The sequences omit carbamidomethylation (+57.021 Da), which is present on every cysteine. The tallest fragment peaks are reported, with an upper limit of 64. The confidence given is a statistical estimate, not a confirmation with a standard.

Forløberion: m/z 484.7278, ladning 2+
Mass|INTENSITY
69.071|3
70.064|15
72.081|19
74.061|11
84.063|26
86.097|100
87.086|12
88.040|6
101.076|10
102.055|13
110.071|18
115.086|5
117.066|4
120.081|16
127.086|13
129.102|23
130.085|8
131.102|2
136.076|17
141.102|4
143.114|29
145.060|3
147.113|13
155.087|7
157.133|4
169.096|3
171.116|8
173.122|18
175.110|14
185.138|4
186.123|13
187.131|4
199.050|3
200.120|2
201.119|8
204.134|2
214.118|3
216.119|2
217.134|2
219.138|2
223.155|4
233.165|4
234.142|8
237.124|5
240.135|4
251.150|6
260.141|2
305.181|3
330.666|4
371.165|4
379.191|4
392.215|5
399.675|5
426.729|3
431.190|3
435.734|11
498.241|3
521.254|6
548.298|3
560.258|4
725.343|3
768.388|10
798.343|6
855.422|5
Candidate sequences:
1. GIGPCYSSK | 0.98
PTMs: only the fixed ones; Formula: C41H65N11O14S; Calculated monoisotopic mass: 967.4433 Da; Precursor error: -2.3 ppm; Bonds covered: 4 of 8; Observed mass: 967.441 Da; Order taken from the database: G1-I2, P4-S7
Marked peaks:
m/z 70.064: imm P
m/z 86.097: imm L/I
m/z 129.102: y1-H2O
m/z 130.085: y1-NH3
m/z 136.076: imm Y
m/z 147.113: y1
m/z 234.142: y2
m/z 371.165: y6²⁺
m/z 399.675: y7²⁺
m/z 798.343: y7

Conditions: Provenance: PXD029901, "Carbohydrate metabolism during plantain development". Origin (species): Musa AAB Group. Fruit pulp proteomes of two plantain banana cultivars were followed from bunch emergence to maturity to study starch and sugar synthesis and breakdown. Five plants per cultivar were sampled repeatedly, one fruit per plant, at successive weeks after bunch emergence (6 to 12 weeks analysed by proteomics), combined with metabolite quantification and flux modelling. Recorded for this sample: material: fruit pulp; extract: phenol extraction, ammonium acetate precipitation, tryptic digest. The enzyme used for digestion was trypsin. Analysis was carried out on Q Exactive.